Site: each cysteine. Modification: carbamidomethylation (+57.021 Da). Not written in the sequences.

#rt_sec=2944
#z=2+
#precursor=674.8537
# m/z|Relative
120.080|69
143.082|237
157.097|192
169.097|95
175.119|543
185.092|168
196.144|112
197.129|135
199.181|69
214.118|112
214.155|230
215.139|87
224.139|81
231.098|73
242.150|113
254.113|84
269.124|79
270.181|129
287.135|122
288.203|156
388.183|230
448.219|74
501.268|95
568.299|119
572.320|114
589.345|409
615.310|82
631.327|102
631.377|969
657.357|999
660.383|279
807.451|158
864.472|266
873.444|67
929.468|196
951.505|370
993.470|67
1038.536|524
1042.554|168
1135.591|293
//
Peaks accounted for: [(175.12, "y1 +R"), (288.20, "y2 +L"), (589.35, "y5 +PGF"), (660.38, "y6 +A"), (807.45, "y7 +F"), (864.47, "y8 +G"), (951.51, "y9 +S"), (1038.54, "y10 +S"), (1135.59, "y11 +P"), (568.30, "y11²⁺"), (143.08, "b2 +AA"), (214.12, "b3 +A"), (572.32, "y5-NH3"), (157.10, "PS-CO internal"), (169.10, "AP internal"), (185.09, "PS internal"), (120.08, "imm F")]
Candidates, best first: {"AAAPSSGFAPGFLR": 0.99}
Calculated monoisotopic mass: 1347.6935 Da; Mass error: -0.5 ppm; Explained intensity: 48%

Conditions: Derived from Homo sapiens. Sample details: clinical group: histologically normal; time: adult; material: monocytes; extract: basic reversed-phase peptide fractionation; method: basic reversed-phase fractionation, LTQ Orbitrap Elite; fraction: 21. For these spectra the fragmentation method was HCD.